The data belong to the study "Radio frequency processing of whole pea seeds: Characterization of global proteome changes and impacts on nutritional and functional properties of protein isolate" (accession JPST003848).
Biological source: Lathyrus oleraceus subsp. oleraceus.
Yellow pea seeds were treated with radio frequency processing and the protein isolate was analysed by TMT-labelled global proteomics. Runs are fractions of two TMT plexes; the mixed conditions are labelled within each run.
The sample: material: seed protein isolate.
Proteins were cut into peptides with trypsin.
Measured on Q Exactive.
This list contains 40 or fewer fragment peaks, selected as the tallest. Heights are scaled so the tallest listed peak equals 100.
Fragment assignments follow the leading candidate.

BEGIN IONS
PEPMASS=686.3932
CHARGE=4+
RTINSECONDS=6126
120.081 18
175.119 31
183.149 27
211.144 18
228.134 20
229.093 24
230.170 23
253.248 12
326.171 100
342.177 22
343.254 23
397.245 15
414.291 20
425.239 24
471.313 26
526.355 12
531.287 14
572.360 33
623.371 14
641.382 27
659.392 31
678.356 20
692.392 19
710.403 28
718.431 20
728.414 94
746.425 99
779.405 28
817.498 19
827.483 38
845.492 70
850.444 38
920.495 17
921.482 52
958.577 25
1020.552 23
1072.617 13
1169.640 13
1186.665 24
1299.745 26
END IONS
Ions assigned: 120.08 = F immonium, 175.12 = y1+, 183.15 = LP-CO internal, 211.14 = LP internal, 228.13 = IN internal, 229.09 = NN internal, 230.17 = intact tag, 326.17 = PLD internal, 342.18 = INN internal, 343.25 = b1+, 414.29 = b2+, 425.24 = PLDV internal, 471.31 = b3+, 572.36 = b4+, 641.38 = b5-H2O+, 659.39 = b5+, 718.43 = a6+, 728.41 = b6-H2O+, 746.43 = b6+, 817.50 = a7+, 827.48 = b7-H2O+, 845.49 = b7+, 920.50 = y8+, 958.58 = b8+, 1072.62 = b9+, 1169.64 = b10-NH3+, 1186.67 = b10+, 1299.75 = b11+
Best candidate: [TMT6plex]-LAGTSSVINNLPLDVVAATFNLQR
ID confidence: 0.99
Next best: none in contention
Elemental formula: C119[13C]4H205N32[15N]O37
Theoretical neutral mass: 2741.5279 Da
Error: +5.8 ppm
Backbone bonds with an ion: 13 of 23
Measured neutral mass: 2741.544 Da
Residues whose order the peaks leave open: P12-V16, A17-Q23